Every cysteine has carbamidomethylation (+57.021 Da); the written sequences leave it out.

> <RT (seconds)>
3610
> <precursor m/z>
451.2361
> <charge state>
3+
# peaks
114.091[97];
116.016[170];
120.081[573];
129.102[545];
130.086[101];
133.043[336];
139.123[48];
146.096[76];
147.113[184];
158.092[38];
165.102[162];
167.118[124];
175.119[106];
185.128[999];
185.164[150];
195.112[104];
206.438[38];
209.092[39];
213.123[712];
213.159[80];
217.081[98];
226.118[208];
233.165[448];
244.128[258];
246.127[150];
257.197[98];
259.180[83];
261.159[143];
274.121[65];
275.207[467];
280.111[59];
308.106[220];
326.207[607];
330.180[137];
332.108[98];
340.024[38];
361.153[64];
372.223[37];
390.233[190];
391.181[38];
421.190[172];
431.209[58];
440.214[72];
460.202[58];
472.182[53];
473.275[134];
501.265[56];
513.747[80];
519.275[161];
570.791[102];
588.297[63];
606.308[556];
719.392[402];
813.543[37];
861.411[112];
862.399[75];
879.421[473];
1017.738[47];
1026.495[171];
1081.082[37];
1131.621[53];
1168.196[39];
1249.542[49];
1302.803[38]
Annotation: 147.113 = y1, 275.207 = y2, 390.233 = y3, 519.275 = y4, 606.308 = y5, 719.392 = y6, 879.421 = y7, 440.214 = y7(2+), 1026.495 = y8, 513.747 = y8(2+), 213.123 = b2, 326.207 = b3, 473.275 = b4, 129.102 = y1-H2O, 130.086 = y1-NH3, 257.197 = y2-H2O, 372.223 = y3-H2O, 501.265 = y4-H2O, 588.297 = y5-H2O, 861.411 = y7-H2O, 862.399 = y7-NH3, 431.209 = y7-H2O(2+), 195.112 = b2-H2O, 185.128 = a2, 185.164 = internal VL-CO, 213.159 = internal VL, 217.081 = internal SE, 233.165 = internal LF-CO, 244.128 = internal DK, 246.127 = internal CL-CO, 261.159 = internal LF, 274.121 = internal CL, 280.111 = internal FC-CO, 308.106 = internal FC, 332.108 = internal SED, 361.153 = internal CLS, 421.190 = internal LFC, 460.202 = internal SEDK, 120.081 = F immonium, 133.043 = C(cam) immonium
Rank 1: (ac)-AVLFCLSEDKK
Match confidence: 99%
PTMs: acetylation on the N-terminus
Intensity explained: 84%
Protein match: Cofilin-1 (CFL1, P23528)
Residues: 35-45
Species: Homo sapiens
Precursor neutral mass: 1350.686 Da

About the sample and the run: Sample source (organism): Homo sapiens. Proteins were proteolysed with trypsin. Acquired with HCD fragmentation.